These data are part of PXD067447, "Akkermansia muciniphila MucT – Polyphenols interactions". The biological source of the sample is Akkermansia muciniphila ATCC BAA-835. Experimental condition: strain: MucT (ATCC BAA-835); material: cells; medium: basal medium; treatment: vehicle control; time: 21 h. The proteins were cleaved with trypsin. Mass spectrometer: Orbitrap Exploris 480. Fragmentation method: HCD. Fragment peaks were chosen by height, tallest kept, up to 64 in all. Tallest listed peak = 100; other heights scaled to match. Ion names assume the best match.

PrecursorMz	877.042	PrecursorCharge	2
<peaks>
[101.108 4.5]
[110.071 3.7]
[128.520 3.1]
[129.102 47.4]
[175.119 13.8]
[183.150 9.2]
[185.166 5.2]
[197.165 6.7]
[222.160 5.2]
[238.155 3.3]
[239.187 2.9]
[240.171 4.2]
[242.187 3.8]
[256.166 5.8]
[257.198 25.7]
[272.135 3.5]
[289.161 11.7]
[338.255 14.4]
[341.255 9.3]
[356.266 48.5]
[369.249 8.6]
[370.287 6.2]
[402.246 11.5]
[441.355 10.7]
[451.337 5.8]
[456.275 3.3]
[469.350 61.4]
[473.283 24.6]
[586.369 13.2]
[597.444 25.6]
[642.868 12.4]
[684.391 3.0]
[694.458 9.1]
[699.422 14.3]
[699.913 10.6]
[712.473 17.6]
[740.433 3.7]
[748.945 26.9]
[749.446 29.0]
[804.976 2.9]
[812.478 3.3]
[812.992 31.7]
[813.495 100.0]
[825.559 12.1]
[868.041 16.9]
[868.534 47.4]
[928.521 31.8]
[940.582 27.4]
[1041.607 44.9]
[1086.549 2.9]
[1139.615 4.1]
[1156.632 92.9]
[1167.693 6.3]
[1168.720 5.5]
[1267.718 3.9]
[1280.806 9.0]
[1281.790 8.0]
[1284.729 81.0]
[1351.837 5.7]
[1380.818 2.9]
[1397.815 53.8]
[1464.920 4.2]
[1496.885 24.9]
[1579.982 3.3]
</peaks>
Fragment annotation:
175.12	y1
289.16	y2
402.25	y3
473.28	y4
586.37	y5
813.50	y7
928.52	y8
1041.61	y9
1156.63	y10
1284.73	y11
642.87	y11^2
1397.82	y12
1496.89	y13
748.95	y13^2
812.99	y14^2
257.20	b2
356.27	b3
469.35	b4
597.44	b5
712.47	b6
825.56	b7
940.58	b8
1280.81	b11
1351.84	b12
1464.92	b13
272.14	y2-NH3
1139.62	y10-NH3
740.43	y13-NH3^2
239.19	b2-H2O
240.17	b2-NH3
338.26	b3-H2O
451.34	b4-H2O
694.46	b6-H2O
101.11	a1
441.36	a4
868.04	p-H2O^2
868.53	p-NH3^2
242.19	int IK
341.26	int KVI
749.45	y13^2 M+1
Peptide call: KKVIKDLDNLLALNR [confident]
Modified residues: none; Matched intensity: 85%; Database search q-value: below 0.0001; Order not fixed by the main ion series: N9-L10